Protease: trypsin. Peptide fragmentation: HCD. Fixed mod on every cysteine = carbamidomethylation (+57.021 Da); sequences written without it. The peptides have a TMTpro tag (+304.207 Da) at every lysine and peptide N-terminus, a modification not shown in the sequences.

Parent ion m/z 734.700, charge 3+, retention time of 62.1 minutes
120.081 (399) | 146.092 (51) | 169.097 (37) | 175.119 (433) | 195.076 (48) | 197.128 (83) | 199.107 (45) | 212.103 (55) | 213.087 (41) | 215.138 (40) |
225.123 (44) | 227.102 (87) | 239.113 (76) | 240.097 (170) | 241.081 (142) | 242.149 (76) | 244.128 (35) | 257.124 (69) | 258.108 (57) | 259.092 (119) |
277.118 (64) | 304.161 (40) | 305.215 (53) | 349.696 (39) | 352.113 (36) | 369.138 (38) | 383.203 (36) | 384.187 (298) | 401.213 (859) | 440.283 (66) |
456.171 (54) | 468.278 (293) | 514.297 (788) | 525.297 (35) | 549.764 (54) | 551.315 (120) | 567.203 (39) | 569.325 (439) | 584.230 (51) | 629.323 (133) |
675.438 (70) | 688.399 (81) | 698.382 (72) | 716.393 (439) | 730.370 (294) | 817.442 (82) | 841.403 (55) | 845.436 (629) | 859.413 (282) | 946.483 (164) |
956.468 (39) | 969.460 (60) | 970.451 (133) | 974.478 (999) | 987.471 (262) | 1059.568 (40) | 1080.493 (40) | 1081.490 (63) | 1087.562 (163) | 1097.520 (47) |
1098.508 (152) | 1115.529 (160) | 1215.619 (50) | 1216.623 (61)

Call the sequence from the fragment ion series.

Since the precursor at m/z 734.700 has charge 3+, its neutral mass is 2201.078 Da.

In the y series, reading runs from the C-terminus and begins at water plus a proton (19.018):
y1 175.119: +156.101 = R
y2 304.161: +129.042 = E
y3 401.213: +97.052 = P
y4 514.297: +113.084 = L/I
y5 629.323: +115.026 = D
y6 730.370: +101.047 = T
y7 859.413: +129.043 = E
y8 987.471: +128.058 = Q
y9 1115.529: +128.058 = Q
Spacing between the final y ion and MH+: 1086.56 = an unresolved gap

The b-ion series, read from the N-terminus, with a start of 1.007 (one proton):
b1 468.278: +467.271 = Y with the terminal +304.21
b2 569.325: +101.047 = T
b3 716.393: +147.068 = F
b4 845.436: +129.043 = E
b5 974.478: +129.042 = E
b6 1087.562: +113.084 = L/I
b7 1215.619: +128.057 = Q

Calculated mass 2201.081 Da; matched peptide YTFEEIQQETDIPER. Caveat: nothing in these steps tells L from I.

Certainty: near certain, 99%
Ion assignments: 175.119 is y1 | 304.161 is y2 | 401.213 is y3 | 514.297 is y4 | 629.323 is y5 | 730.370 is y6 | 859.413 is y7 | 987.471 is y8 | 1115.529 is y9 | 468.278 is b1 | 569.325 is b2 | 716.393 is b3 | 845.436 is b4 | 974.478 is b5 | 1087.562 is b6 | 1215.619 is b7 | 383.203 is y3-18 | 384.187 is y3-17 | 841.403 is y7-18 | 969.460 is y8-18 | 970.451 is y8-17 | 1097.520 is y9-18 | 1098.508 is y9-17 | 551.315 is b2-18 | 698.382 is b3-18 | 956.468 is b5-18 | 440.283 is a1 | 688.399 is a3 | 817.442 is a4 | 946.483 is a5 | 1059.568 is a6 | 199.107 is PE-28 internal | 227.102 is PE internal | 240.097 is QE-18 internal | 241.081 is EE-18 internal | 242.149 is IQ internal | 257.124 is QQ internal | 258.108 is QE internal | 259.092 is EE internal | 277.118 is FE internal | 120.081 is imm. F | 305.215 is tag ion | 1216.623 is b7 M+1